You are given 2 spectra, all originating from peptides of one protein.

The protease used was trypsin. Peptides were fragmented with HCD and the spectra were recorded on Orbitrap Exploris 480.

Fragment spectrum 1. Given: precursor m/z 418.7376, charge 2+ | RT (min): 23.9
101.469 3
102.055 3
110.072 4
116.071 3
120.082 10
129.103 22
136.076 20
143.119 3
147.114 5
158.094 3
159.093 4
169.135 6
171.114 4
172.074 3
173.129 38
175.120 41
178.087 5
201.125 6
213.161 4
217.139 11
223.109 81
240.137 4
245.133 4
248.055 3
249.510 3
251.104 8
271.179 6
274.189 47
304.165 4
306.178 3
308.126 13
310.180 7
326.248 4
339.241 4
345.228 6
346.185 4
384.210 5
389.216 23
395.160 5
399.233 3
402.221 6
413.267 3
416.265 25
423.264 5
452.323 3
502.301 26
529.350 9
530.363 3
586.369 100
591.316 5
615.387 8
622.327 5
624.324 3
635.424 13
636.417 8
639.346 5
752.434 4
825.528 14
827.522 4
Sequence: SYGLAGLR
Confidence in the match: very high
Annotation: 136.076 is Imm-Y, 143.119 is internal GL-CO, 158.094 is y1-NH3+, 171.114 is internal GL, 175.120 is y1+, 223.109 is a2+, 251.104 is b2+, 271.179 is y2-NH3+, 308.126 is b3+, 345.228 is y3+, 416.265 is y4+, 529.350 is y5+, 586.369 is y6+

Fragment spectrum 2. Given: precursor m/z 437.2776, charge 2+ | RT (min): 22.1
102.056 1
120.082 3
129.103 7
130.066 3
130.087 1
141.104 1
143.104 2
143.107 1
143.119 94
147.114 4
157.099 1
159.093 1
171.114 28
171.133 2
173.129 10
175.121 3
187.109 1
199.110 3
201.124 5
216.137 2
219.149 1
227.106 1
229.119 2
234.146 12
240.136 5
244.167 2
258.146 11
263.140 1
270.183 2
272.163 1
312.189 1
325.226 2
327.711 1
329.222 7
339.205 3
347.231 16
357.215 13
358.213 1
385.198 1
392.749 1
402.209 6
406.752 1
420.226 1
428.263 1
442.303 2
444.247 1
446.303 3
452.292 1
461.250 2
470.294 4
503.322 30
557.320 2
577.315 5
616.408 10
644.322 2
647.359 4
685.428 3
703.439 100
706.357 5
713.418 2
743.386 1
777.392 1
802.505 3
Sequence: AVSLGVLSK
Confidence in the match: very high
Annotation: 129.103 is y1-H2O+, 130.087 is y1-NH3+, 143.119 is a2+, 147.114 is y1+, 157.099 is internal GV, 171.114 is b2+, 173.129 is internal SL-CO, 187.109 is internal VS, 201.124 is internal SL, 216.137 is y2-H2O+, 234.146 is y2+, 240.136 is b3-H2O+, 258.146 is b3+, 270.183 is internal LGV, 329.222 is y3-H2O+, 347.231 is y3+, 357.215 is internal VSLG, 392.749 is y8-H2O++, 446.303 is y4+, 503.322 is y5+, 616.408 is y6+, 685.428 is y7-H2O+, 703.439 is y7+, 802.505 is y8+

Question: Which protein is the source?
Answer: Aminotransferase (C3Y92_06710, A0A4V0YQN7, Solidesulfovibrio carbinolicus).

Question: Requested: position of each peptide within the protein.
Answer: AVSLGVLSK (213-221), SYGLAGLR (222-229).

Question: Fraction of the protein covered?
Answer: They account for 17 of the protein's 377 residues (5%).